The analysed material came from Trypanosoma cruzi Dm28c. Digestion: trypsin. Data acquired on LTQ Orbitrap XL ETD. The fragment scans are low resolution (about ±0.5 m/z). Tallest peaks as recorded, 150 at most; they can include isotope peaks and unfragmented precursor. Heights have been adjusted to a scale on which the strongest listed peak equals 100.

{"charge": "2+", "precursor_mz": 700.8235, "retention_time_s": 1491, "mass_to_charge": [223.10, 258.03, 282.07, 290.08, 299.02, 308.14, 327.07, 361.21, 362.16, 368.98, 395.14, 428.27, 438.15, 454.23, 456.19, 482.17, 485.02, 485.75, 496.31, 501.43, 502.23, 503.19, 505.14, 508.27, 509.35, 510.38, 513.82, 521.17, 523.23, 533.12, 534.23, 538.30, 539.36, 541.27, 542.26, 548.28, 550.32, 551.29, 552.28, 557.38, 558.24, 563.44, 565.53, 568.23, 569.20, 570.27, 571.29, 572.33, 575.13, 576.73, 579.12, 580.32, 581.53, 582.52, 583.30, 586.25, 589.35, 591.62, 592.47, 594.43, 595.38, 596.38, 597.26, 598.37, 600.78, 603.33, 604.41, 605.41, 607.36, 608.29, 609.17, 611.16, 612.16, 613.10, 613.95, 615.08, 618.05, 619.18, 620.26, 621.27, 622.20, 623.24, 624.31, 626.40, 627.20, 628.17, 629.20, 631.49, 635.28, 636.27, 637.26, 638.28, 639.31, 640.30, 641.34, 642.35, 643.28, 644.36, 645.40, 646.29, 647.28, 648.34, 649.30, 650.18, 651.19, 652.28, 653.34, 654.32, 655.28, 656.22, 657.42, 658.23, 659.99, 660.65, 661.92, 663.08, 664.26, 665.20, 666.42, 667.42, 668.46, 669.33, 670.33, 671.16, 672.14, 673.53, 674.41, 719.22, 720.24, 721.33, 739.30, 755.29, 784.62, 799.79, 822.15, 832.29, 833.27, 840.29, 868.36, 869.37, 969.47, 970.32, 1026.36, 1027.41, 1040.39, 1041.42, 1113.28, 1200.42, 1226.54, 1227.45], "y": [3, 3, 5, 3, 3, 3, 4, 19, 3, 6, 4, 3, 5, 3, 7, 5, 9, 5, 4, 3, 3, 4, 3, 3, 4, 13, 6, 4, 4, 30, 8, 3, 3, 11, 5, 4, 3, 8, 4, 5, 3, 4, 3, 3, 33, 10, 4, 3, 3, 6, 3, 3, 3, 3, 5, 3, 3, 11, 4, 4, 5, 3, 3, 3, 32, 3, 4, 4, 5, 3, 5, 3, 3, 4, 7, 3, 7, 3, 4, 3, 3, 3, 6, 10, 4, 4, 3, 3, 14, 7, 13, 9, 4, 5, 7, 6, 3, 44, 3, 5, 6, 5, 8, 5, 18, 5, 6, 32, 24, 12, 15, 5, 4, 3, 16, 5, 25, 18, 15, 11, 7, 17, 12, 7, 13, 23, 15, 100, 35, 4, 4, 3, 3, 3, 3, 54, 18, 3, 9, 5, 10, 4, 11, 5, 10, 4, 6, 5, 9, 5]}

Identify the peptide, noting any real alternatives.
ISSSGHIGEGDADR
Chance of being right: 0.99

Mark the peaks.
y2 290.08 | y3 361.21 | y3 M+1 362.16 | y5 533.12 | y5 M+1 534.23 | a6 541.27 | b6-18 551.29 | b6 569.20 | b6 M+1 570.27 | y12^2 600.78 | y13^2 644.36 | a7 654.32 | b7-18 664.26 | y7 719.22 | y7 M+1 720.24 | b8 739.30 | y8 832.29 | y8 M+1 833.27 | b9 868.36 | b9 M+1 869.37 | y9 969.47 | y9 M+1 970.32 | y10 1026.36 | y10 M+1 1027.41 | b11 1040.39 | b11 M+1 1041.42 | y12 1200.42 | b13 1226.54 | b13 M+1 1227.45

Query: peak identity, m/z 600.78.
m/z 600.78 = y12^2; the last 12 residues (SSGHIGEGDADR), charge 2+.

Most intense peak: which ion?
m/z 719.22 is identified as y7, representing the last 7 residues (GEGDADR), charge 1+.